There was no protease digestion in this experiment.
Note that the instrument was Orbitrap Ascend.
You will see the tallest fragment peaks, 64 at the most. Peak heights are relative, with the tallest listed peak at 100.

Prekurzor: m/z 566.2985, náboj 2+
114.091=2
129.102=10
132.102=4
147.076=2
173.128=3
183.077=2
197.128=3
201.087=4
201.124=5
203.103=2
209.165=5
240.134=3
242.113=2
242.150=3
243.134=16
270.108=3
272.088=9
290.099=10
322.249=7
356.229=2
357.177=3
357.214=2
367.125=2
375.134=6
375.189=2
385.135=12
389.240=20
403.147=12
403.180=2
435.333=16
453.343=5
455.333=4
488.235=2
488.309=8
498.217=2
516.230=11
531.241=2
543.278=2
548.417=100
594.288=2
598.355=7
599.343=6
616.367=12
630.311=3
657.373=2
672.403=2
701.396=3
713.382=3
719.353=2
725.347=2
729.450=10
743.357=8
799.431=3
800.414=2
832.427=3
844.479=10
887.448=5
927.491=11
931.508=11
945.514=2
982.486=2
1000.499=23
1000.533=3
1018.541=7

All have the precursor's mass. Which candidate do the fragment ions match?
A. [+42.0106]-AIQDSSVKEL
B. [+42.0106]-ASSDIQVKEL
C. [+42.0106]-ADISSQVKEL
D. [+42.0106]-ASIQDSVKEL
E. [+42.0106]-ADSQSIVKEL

B; [+42.0106]-ASSDIQVKEL. Count the b and y ions that match: 6 for A, 13 for B, 8 for C, 8 for D and 6 for E.

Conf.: very strong
Assigned peaks: y1-H2O (114.09); y1 (132.10); b2-H2O (183.08); b2 (201.09); internal IQ (242.15); y2-H2O (243.13); b3-H2O (270.11); internal SSD-H2O (272.09); internal SSD (290.10); internal QVK (356.23); internal DIQ (357.18); internal VKE (357.21); b4-H2O (385.14); y3 (389.24); b4 (403.15); internal SSDI (403.18); a5 (488.24); y4 (488.31); b5-H2O (498.22); b5 (516.23); y5-H2O (598.36); y5-NH3 (599.34); y5 (616.37); b7-H2O (725.35); y6 (729.45); b7 (743.36); y7 (844.48); y8 (931.51); b9-H2O (982.49); b9 (1000.50); y9-H2O (1000.53); y9 (1018.54)
Probable co-eluting peptide: GEILRTEQW/2 at m/z 566.29, with y5 (719.35); b7 (799.43); y6 (832.43); b8 (927.49); y7 (945.51)